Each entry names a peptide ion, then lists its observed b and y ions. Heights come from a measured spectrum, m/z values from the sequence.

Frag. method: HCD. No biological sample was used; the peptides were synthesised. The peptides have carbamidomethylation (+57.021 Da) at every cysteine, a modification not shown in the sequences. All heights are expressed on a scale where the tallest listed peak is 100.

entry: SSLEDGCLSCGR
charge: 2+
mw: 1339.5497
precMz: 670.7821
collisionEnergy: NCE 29
mz: [175.071,175.119,232.140,288.155,376.663,392.171,417.198,462.687,479.203,527.208,532.225,583.750,589.246,592.287,627.266,749.277,752.318,809.339,862.361,924.366,1053.409,1166.493]
height: [12,2,9,11,1,16,8,1,46,3,5,12,1,28,1,2,16,63,1,100,68,9]
annotation: ["b2","y1","y2","b3","y6 2+","y3","b4","y8 2+","y4","y9 2+","b5","y10 2+","b6","y5","y11 2+","b7","y6","y7","b8","y8","y9","y10"]

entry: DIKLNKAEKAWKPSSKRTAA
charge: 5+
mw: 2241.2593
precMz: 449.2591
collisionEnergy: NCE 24
mz: [229.118,317.188,371.221,392.240,401.560,409.230,433.247,444.258,456.761,470.297,473.277,475.945,487.272,510.951,520.809,553.649,566.317,566.318,584.340,591.664,601.836,629.358,817.453]
height: [20,6,5,6,25,68,12,23,7,8,9,22,22,100,11,19,17,17,8,7,16,11,7]
annotation: ["b2","y6 2+","b10 3+","b7 2+","y11 3+","y8 2+","b11 3+","y12 3+","b8 2+","b4","y9 2+","b12 3+","y13 3+","y14 3+","b9 2+","y15 3+","y10 2+","b15 3+","b5","y16 3+","y11 2+","y17 3+","y8"]

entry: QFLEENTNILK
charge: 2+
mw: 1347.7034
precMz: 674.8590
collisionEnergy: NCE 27
mz: [147.113,260.197,276.134,373.281,389.218,487.324,518.261,537.295,588.372,702.414,831.457,960.500,1073.584,1220.652]
height: [31,31,31,9,18,6,7,6,15,41,74,100,97,15]
annotation: ["y1","y2","b2","y3","b3","y4","b4","y9 2+","y5","y6","y7","y8","y9","y10"]

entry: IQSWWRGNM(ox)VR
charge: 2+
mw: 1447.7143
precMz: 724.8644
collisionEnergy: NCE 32
mz: [175.119,242.150,274.187,329.182,515.261,592.287,857.442,1028.506,1274.610]
height: [100,61,18,34,6,16,12,11,7]
annotation: ["y1","b2","y2","b3","b4","y5","b6","b8","b10"]

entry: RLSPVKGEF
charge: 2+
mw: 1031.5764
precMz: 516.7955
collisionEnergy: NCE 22
mz: [166.086,295.129,352.150,357.224,369.735,434.256,480.245,553.346,676.366,681.441,738.462]
height: [8,3,13,6,5,100,12,34,3,35,11]
annotation: ["y1","y2","y3","b3","b7 2+","b8 2+","y4","b5","y6","b6","b7"]

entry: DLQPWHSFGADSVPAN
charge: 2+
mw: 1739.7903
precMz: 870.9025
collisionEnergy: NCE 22
mz: [133.061,204.098,229.118,301.151,357.177,400.219,602.278,627.781,671.297,692.818,720.831,756.847,769.357,777.368,804.876,864.400,1011.468,1068.490,1139.527,1254.554,1341.586,1384.628,1440.654]
height: [2,2,1,100,2,2,1,1,3,2,2,1,2,1,2,1,1,1,2,2,2,2,43]
annotation: ["y1","y2","b2","y3","b3","y4","y6","b11 2+","b12 2+","y13 2+","b13 2+","y14 2+","b14 2+","b6","b15 2+","b7","b8","b9","b10","b11","b12","y13","b13"]

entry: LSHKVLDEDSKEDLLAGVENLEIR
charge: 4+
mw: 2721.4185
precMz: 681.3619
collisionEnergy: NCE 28
mz: [175.119,201.123,288.203,322.690,338.182,387.211,397.232,417.246,436.745,461.237,465.256,466.277,499.579,500.775,519.267,530.330,537.274,565.346,574.968,598.648,617.655,626.830,644.373,650.677,678.430,682.339,691.352,693.692,748.865,769.401,773.415,793.457,805.407,841.441,861.949,870.452,872.484,897.468,922.499,925.978,929.505,965.492,975.513,1000.542,1037.526,1097.055]
height: [17,10,25,5,4,6,2,44,6,2,5,8,4,11,5,23,10,8,13,11,17,2,65,6,5,57,6,3,9,5,100,9,38,13,33,7,11,25,6,83,35,4,13,20,4,3]
annotation: ["y1","b2","y2","y5 2+","b3","y6 2+","b7 2+","y3","y7 2+","b12 3+","y8 2+","b4","b13 3+","y9 2+","b9 2+","y4","b14 3+","b5","b15 3+","b16 3+","b17 3+","b11 2+","y5","b18 3+","b6","y18 3+","b12 2+","b19 3+","b13 2+","b21 3+","y6","b7","b14 2+","y22 3+","b15 2+","y23 3+","y7","b16 2+","b8","b17 2+","y8","y17 2+","b18 2+","y9","b9","b20 2+"]

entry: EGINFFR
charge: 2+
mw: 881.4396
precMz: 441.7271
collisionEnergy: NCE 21
mz: [175.119,187.071,292.153,300.155,322.187,348.695,377.206,414.198,469.256,561.267,583.299,696.383,708.335,753.404]
height: [38,14,11,4,93,14,1,1,92,1,100,8,1,7]
annotation: ["y1","b2","y4 2+","b3","y2","y5 2+","y6 2+","b4","y3","b5","y4","y5","b6","y6"]

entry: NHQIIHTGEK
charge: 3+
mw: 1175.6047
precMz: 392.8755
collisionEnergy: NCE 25
mz: [147.113,252.109,434.225,515.757,571.283,606.336]
height: [100,87,89,37,47,36]
annotation: ["y1","b2","y4","b9 2+","y5","b5"]

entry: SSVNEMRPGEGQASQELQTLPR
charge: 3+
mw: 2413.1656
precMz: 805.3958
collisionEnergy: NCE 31
mz: [175.119,272.172,385.256,486.303,544.245,614.362,636.786,672.304,715.820,727.446,804.367,805.910,844.371,856.489,883.961,949.481,984.547,1071.024,1071.579,1087.484,1142.616,1272.564,1327.696,1343.601]
height: [14,100,30,62,10,80,10,20,10,84,28,73,11,87,28,10,53,24,88,19,46,18,9,9]
annotation: ["y1","y2","y3","y4","b10 2+","y5","b12 2+","b13 2+","b14 2+","y6","b7","y15 2+","b16 2+","y7","y16 2+","y17 2+","y8","y19 2+","y9","b10","y10","b12","y12","b13"]

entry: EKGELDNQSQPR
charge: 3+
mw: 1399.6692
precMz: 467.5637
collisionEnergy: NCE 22
mz: [136.589,175.119,200.619,244.135,258.145,272.172,279.150,308.164,315.166,336.664,365.186,393.685,400.230,422.699,444.209,457.714,479.241,487.262,501.230,557.293,565.260,572.273,615.321,672.320,729.364,786.363,844.391,914.421,1001.453,1129.512]
height: [3,3,1,5,1,54,1,7,1,2,9,9,32,2,24,16,2,100,7,3,2,2,16,15,4,8,1,2,1,1]
annotation: ["y2 2+","y1","y3 2+","y4 2+","b2","y2","b5 2+","y5 2+","b3","b6 2+","y6 2+","b7 2+","y3","y7 2+","b4","b8 2+","y8 2+","y4","b9 2+","b5","b10 2+","y10 2+","y5","b6","y6","b7","y7","b8","b9","b10"]

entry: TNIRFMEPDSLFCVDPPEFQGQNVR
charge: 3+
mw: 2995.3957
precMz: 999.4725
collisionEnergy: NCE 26
mz: [175.119,216.098,274.187,388.230,485.283,516.289,537.770,552.761,573.310,586.296,596.277,632.352,643.810,652.819,701.369,726.353,763.392,773.359,806.368,848.437,855.903,892.435,913.416,961.942,977.480,989.487,1052.991,1074.533,1104.514,1171.585,1191.546,1286.612,1304.630,1385.681,1451.699,1545.711,1611.729,1692.780,1710.798,1825.825]
height: [4,2,1,3,2,1,8,1,10,100,6,1,11,7,7,5,6,1,4,8,1,27,2,1,4,1,1,18,7,77,6,22,14,4,11,3,3,1,4,14]
annotation: ["y1","b2","y2","y3","b4","y4","y9 2+","b9 2+","y5","y10 2+","b10 2+","b5","y11 2+","b11 2+","y6","b12 2+","b6","y13 2+","b13 2+","y7","b14 2+","b7","b15 2+","b16 2+","y8","b8","y18 2+","y9","b9","y10","b10","y11","b11","y12","b12","y13","b13","y14","b14","b15"]